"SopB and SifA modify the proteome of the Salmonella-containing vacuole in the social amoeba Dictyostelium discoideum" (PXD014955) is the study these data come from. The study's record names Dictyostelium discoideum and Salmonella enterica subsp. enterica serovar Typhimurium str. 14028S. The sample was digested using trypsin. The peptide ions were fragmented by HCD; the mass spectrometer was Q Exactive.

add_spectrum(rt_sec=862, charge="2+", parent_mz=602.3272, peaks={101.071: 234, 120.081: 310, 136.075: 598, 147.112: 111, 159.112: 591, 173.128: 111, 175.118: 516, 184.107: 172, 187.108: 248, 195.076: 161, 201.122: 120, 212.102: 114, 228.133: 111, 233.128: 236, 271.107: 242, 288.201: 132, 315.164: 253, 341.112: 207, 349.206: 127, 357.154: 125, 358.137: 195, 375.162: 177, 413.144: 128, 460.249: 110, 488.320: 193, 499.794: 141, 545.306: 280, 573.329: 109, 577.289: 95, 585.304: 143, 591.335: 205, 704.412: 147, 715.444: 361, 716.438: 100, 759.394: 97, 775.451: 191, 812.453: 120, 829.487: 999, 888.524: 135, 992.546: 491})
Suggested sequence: NPYNLNSIIR
Match confidence: very high
Chemical formula: C53H86N16O16
Calculated monoisotopic mass: 1202.6408 Da
Precursor mass error: -0.8 ppm
Matched intensity: 57%
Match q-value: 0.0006
Organism: Dictyostelium discoideum
Neutral mass: 1202.640 Da
Order taken from the database: L5-N6, S7-I8
Peak assignments: 136.075 imm(Y) | 173.128 int(SI-CO) | 175.118 y1 | 184.107 a2 | 195.076 b2-NH3 | 201.122 int(SI) | 212.102 b2 | 228.133 int(NL) | 288.201 y2 | 315.164 int(LNS) | 357.154 b3-H2O | 358.137 b3-NH3 | 375.162 b3 | 488.320 y4 | 545.306 y9++ | 715.444 y6 | 812.453 y7-NH3 | 829.487 y7 | 992.546 y8